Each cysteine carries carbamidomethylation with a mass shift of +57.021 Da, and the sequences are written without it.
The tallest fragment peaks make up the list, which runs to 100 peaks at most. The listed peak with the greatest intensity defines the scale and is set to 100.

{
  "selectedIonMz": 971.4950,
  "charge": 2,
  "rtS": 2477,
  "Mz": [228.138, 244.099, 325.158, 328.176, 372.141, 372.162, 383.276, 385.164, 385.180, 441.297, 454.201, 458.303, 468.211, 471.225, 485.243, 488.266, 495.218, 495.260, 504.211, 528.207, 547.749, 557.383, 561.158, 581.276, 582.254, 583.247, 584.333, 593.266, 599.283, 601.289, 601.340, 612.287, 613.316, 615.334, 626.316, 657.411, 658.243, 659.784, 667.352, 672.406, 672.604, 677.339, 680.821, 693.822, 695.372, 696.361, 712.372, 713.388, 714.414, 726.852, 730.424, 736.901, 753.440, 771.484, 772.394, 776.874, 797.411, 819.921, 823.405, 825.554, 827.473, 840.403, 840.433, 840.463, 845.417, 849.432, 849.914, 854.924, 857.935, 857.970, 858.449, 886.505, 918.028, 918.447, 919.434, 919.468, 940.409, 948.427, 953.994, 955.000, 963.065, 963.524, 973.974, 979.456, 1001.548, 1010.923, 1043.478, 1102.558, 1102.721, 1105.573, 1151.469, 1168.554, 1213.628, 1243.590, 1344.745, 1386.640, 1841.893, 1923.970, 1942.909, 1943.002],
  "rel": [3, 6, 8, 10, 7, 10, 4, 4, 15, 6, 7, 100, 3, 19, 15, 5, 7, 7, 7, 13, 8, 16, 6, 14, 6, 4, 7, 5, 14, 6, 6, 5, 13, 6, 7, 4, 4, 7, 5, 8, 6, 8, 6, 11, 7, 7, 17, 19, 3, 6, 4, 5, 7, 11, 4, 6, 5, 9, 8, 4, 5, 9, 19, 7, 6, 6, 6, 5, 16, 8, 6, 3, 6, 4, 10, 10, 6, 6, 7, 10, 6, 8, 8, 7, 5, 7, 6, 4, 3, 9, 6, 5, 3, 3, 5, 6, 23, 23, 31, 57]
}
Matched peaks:
- y(4), 458.30
- y(5) +V, 557.38
- y(6) +D, 672.41
- y(7) +V, 771.48
- y(8) +D, 886.51
- y(10) +TD, 1102.56
- y(15)++, 857.94
- b(2) +NI, 228.14
- b(4) +NE, 471.23
- b(5) +Q, 599.28
- b(6) +L, 712.37
- b(7) +Q, 840.43
- y(7)-H2O, 753.44
- y(11)-NH3, 1213.63
- y(15)-NH3++, 849.43
- b(3)-NH3, 325.16
- b(4)-NH3, 454.20
- b(5)-H2O, 581.28
- b(5)-NH3, 582.25
- b(7)-NH3, 823.41
- internal INEQ, 485.24
Call: NINEQLQTDDVDVPLTK (99%)
Monoisotopic mass: 1940.9691 Da
Error: +3.3 ppm
Backbone bonds with an ion: 10 of 16
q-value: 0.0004
Precursor neutral mass: 1940.975 Da
Order not fixed by the main ion series: N1-I2, N3-E4, T8-D9, P14-K17

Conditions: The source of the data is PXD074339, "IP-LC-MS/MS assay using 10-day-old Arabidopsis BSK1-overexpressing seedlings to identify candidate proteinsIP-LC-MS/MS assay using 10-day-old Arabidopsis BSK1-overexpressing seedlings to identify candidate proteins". Species sampled: Arabidopsis thaliana. The sample: material: seedlings; time: 10 days; extract: anti-GFP immunoprecipitation. Protease: trypsin. How were the spectra acquired? On timsTOF Pro, using CID.